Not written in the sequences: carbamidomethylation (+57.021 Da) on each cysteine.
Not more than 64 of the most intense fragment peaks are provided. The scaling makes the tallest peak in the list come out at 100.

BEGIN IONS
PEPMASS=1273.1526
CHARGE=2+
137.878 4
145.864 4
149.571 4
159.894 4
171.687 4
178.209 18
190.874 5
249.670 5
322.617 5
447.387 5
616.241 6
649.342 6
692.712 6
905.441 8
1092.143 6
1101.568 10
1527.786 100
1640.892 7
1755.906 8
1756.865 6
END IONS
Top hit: LLMDGFLDIPESIAHSGTITTASR (prob. 60%); something else (prob. 40%)
Observed mass: 2544.291 Da
Annotated peaks:
mz,ion
905.441,b_8
1101.568,y_11
1527.786,y_15
1640.892,y_16
1755.906,y_17

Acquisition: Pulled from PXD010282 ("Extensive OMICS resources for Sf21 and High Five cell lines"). Species listed for the study: Spodoptera frugiperda and Trichoplusia ni. Sample conditions: strain: High Five; material: cells; extract: tryptic peptides, high pH reversed-phase prefractionated; method: MaxQuant Andromeda peak list, HCD FTMS. The proteins had been digested by trypsin. Processing: isotope clusters collapsed and converted to charge 1; other peaks left as measured.